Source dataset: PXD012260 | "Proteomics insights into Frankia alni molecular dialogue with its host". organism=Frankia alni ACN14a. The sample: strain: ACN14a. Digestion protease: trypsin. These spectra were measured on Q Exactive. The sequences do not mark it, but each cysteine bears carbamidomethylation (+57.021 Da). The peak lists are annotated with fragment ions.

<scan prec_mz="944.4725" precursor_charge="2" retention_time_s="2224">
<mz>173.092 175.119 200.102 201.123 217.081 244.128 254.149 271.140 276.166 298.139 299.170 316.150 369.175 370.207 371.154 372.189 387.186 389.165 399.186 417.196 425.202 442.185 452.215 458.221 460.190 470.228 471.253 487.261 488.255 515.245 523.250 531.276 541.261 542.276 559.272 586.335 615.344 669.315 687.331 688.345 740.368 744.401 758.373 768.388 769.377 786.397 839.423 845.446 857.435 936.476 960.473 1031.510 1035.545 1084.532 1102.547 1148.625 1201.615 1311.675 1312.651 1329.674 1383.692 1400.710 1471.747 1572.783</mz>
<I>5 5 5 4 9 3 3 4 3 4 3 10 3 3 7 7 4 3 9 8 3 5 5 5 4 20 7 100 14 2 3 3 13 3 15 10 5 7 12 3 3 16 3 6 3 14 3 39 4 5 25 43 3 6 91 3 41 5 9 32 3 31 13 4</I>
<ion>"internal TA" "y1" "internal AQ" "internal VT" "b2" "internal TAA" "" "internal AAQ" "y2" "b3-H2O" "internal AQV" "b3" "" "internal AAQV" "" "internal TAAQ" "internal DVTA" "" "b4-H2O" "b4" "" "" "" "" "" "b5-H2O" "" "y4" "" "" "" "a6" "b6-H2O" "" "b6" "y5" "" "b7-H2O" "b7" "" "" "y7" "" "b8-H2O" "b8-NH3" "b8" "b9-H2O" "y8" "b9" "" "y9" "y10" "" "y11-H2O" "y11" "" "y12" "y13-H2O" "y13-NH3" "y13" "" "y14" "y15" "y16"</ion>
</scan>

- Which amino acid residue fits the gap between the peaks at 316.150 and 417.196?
  The residue mass of threonine (T) is 101.048, which matches the gap of 101.046.

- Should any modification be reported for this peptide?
  Nope.

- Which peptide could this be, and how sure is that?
  TDVTAAQVAADTGTVPNTR (secure, 99%)

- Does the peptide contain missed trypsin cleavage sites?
  No, none.